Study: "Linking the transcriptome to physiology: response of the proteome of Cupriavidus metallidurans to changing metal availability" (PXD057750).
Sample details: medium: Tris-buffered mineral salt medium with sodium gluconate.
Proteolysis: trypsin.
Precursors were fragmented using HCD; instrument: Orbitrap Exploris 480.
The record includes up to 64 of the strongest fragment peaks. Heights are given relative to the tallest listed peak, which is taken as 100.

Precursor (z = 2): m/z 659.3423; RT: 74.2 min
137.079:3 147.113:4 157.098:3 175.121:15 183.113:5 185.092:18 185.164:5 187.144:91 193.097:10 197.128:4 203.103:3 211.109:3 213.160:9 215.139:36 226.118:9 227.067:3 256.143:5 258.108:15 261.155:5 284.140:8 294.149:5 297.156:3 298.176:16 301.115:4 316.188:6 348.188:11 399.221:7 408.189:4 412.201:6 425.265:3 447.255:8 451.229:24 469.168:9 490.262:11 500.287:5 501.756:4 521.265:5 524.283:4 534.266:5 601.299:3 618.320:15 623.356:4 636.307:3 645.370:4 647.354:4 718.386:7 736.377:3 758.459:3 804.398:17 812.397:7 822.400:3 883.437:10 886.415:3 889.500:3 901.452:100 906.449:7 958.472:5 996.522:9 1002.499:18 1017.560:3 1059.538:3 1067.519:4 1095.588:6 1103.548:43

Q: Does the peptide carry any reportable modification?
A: No, none.

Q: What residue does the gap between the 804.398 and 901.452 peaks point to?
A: Here the gap is 97.054, a match for proline (P) with its residue mass of 97.053.

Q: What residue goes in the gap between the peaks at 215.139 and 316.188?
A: Taking the difference yields 101.049, in agreement with threonine (T), residue mass 101.048.

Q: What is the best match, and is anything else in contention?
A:
1. TLTTPWQSVER: almost certain, 99%

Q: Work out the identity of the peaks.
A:
* 175.121 = y1
* 185.092 = int(TT-H2O)
* 187.144 = a2
* 197.128 = b2-H2O
* 203.103 = int(TT)
* 215.139 = b2
* 256.143 = int(PW-CO)
* 284.140 = int(PW)
* 298.176 = b3-H2O
* 316.188 = b3
* 399.221 = b4-H2O
* 412.201 = int(PWQ)
* 451.229 = y7(2+)
* 490.262 = y4
* 501.756 = y8(2+)
* 601.299 = y5-NH3
* 618.320 = y5
* 804.398 = y6
* 883.437 = y7-H2O
* 901.452 = y7
* 996.522 = b9-H2O
* 1002.499 = y8
* 1103.548 = y9
Likely co-fragmented peptide: AGEVPQAGAVVLAGTNDHLR, 3+, precursor 659.02. Ions: b3 258.108, y3 425.265, y7 812.397, y10 1095.588